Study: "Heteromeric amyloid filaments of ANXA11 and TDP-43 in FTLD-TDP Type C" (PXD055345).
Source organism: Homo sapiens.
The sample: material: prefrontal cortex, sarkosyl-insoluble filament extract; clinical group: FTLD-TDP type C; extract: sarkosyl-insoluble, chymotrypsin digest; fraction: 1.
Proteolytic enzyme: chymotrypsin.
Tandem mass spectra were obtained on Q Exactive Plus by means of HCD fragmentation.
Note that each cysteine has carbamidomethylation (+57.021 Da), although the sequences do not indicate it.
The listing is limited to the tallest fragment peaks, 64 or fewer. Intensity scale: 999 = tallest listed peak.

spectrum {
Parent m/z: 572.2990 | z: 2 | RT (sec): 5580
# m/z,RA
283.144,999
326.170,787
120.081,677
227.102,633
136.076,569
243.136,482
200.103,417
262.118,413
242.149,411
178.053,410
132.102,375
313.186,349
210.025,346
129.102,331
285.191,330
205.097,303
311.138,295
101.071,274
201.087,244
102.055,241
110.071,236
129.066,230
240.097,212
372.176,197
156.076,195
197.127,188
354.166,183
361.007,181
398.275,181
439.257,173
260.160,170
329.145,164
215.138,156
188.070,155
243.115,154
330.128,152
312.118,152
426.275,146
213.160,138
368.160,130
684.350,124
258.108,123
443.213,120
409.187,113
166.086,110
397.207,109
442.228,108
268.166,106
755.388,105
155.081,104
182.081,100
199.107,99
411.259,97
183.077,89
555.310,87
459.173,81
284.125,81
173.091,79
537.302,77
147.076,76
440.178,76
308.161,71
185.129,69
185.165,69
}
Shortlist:
#1 AGALLEEAEQL 99%
Theoretical neutral mass: 1142.5819 Da | Mass error: +1.3 ppm | Bond coverage: 9 of 10 | Source protein: T-complex protein 1 subunit epsilon (CCT5, P48643) | Residues: 113-123 | Protein's organism: Homo sapiens | Measured neutral mass: 1142.583 Da | Stretches of unproven order: A1-G2
Identified fragments: 101.071 a(2), 102.055 E immonium, 129.066 b(2), 132.102 y(1), 200.103 b(3), 242.149 y(2)-18, 243.136 y(2)-17, 260.160 y(2), 285.191 a(4), 312.118 int. EEA-18, 313.186 b(4), 329.145 int. AEQ, 330.128 int. EEA, 372.176 y(3)-17, 398.275 a(5), 426.275 b(5), 442.228 y(4)-18, 443.213 y(4)-17, 459.173 int. EEAE, 537.302 b(6)-18, 555.310 b(6), 684.350 b(7), 755.388 b(8)